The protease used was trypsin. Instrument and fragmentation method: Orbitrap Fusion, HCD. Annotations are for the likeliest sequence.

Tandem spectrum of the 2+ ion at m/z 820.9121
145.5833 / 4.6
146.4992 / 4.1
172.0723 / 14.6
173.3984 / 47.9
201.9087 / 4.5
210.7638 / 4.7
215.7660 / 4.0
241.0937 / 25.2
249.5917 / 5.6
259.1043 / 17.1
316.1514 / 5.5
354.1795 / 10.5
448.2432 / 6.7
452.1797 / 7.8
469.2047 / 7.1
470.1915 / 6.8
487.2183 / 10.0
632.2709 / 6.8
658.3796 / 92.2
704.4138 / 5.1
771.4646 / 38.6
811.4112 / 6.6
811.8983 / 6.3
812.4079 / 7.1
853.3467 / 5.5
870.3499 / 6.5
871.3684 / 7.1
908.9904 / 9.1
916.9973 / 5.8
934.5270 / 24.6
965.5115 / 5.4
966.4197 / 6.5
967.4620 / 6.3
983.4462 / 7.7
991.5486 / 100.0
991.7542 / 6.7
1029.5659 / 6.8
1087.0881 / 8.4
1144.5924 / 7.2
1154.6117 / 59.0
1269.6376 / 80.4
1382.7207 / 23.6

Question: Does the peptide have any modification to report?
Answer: Negative.

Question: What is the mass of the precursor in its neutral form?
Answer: That works out to 1639.810 Da: (m/z − 1.00728) × 2.

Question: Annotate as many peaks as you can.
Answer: [(172.0723, "b2"), (241.0937, "b3-18"), (259.1043, "b3"), (316.1514, "SLD internal"), (354.1795, "b4-18"), (448.2432, "y4"), (469.2047, "b5-18"), (470.1915, "b5-17"), (487.2183, "b5"), (632.2709, "b6-18"), (658.3796, "y6"), (771.4646, "y7"), (812.4079, "precursor-17^2"), (853.3467, "b8-17"), (934.5270, "y8"), (966.4197, "b9-17"), (983.4462, "b9"), (991.5486, "y9"), (1154.6117, "y10"), (1269.6376, "y11"), (1382.7207, "y12")]

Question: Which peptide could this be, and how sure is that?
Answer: NGSLDYGYLPLSDVK, 0.99

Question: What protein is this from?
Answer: Bacterial extracellular solute-binding protein (FEAC_02050, A0A0D8FX36), residues 296 to 310.

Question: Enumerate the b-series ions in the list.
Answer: b2, b3, b5 and b9.

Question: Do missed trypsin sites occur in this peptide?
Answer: None present.

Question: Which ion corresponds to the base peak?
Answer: m/z 991.5486 is due to y9, that is, the last 9 residues (GYLPLSDVK), charge 1+.